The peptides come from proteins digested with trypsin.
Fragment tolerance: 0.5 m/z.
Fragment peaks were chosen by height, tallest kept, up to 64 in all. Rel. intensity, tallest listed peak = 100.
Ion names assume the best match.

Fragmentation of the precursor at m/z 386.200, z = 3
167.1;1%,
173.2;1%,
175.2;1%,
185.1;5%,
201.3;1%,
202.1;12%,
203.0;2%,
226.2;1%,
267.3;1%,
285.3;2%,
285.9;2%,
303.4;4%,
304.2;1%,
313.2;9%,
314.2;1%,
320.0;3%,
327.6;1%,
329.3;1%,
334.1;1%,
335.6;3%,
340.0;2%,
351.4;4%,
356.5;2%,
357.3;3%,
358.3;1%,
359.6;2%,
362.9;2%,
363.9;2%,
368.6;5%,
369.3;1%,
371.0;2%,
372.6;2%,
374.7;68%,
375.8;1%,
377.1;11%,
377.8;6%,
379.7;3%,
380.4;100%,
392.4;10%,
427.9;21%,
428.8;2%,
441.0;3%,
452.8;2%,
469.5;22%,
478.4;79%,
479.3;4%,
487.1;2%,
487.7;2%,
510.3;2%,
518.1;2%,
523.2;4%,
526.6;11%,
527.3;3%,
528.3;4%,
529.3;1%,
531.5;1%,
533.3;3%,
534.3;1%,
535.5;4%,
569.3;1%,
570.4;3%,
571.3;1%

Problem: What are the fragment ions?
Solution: 533.3 y4, 392.4 y6^2+ +LH, 427.9 y7^2+ +A, 478.4 y8^2+ +T, 535.5 y9^2+ +N, 202.1 b2 +SN, 469.5 y8-18^2+, 526.6 y9-18^2+, 377.1 b7-18^2+, 380.4 prec-18^3+, 534.3 y4 M+1

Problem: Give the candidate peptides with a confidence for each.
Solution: SNTALHFNPR
How sure: high

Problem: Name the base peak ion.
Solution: m/z 380.4 is prec-18^3+: the whole peptide after loss of water.

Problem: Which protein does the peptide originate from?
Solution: Galectin (A0A8W8I3Y3), residues 48 to 57; number of other genes with the same peptide: 6.

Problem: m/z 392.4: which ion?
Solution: m/z 392.4 is identified as y6^2+, representing the last 6 residues (LHFNPR), charge 2+.

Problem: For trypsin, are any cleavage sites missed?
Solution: None were missed.